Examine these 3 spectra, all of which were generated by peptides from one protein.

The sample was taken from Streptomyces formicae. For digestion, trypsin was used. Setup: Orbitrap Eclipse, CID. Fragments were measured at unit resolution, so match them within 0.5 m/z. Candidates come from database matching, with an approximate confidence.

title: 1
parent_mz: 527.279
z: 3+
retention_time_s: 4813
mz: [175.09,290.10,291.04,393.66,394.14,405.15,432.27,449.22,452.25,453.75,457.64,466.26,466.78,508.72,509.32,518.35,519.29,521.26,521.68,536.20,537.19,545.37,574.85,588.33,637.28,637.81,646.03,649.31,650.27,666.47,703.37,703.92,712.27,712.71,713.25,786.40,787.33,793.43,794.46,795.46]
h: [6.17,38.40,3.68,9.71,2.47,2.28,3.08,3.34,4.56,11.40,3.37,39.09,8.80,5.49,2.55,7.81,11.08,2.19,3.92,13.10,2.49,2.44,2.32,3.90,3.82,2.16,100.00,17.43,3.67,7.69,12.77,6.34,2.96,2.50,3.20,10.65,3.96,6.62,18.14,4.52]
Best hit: (+304.21)-TLFQHLMDDR - 0.99
Assigned peaks: y1 = 175.09, y2 = 290.10, y6(2+) = 393.66, y3 = 405.15, b5(2+) = 466.26, b2 = 519.29, y4 = 536.20, y4+i = 537.19, b8(2+) = 646.03, y5 = 649.31, y5+i = 650.27, b3 = 666.47, b9(2+) = 703.37, y6 = 786.40, y6+i = 787.33, b4 = 794.46, b4+i = 795.46

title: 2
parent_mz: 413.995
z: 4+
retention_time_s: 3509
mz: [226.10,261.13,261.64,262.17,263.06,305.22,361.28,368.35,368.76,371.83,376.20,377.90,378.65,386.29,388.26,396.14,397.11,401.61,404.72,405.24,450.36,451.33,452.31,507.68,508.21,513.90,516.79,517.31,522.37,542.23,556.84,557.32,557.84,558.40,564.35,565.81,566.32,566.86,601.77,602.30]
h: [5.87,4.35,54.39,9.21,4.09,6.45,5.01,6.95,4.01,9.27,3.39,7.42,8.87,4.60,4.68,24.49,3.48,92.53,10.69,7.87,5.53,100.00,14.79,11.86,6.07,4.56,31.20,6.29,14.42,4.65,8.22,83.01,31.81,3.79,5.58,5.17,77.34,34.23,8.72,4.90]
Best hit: (+304.21)-FADHAVSVAK(+304.21) - 0.99
Assigned peaks: b2(2+) or y2(2+) = 262.17, y9(3+) = 401.61, y5(2+) = 404.72, y1 = 451.33, b7(2+) = 516.79, y2 = 522.37, y8-H2O(2+) = 556.84, y8(2+) = 565.81, b9(2+) or y9(2+) = 601.77

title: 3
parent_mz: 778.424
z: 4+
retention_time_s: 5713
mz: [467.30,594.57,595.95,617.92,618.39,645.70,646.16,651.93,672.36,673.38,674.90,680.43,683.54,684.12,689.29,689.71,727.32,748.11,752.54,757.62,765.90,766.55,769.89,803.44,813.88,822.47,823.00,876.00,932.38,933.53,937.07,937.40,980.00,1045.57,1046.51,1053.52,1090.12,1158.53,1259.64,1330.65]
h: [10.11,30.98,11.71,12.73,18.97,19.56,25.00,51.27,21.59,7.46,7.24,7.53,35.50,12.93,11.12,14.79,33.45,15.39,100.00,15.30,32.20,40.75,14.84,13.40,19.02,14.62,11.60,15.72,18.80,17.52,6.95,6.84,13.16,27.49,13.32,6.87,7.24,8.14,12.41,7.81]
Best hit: (+304.21)-LRFPDSAVPQDLHATILEMGQLAQR - 0.99
Assigned peaks: b5(2+) = 467.30, b13(3+) = 594.57, b8(2+) = 595.95, b14(3+) = 618.39, b15(3+) = 651.93, y6 = 672.36, y6+i = 673.38, b16(3+) = 689.71, b11(2+) = 765.90, y7 = 803.44, b12(2+) = 822.47, y8 = 932.38, b23(3+) = 937.07, y9 = 1045.57, y9+i = 1046.51, y10 = 1158.53, y11 = 1259.64, y12 = 1330.65

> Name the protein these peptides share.
Phosphate-specific transport system accessory protein PhoU (KY5_3738, A0A291QB74).

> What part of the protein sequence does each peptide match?
LRFPDSAVPQDLHATILEMGQLAQR (106-130), TLFQHLMDDR (163-172), FADHAVSVAK (193-202).

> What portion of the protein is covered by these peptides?
In residues: 45 of 226, or 20%.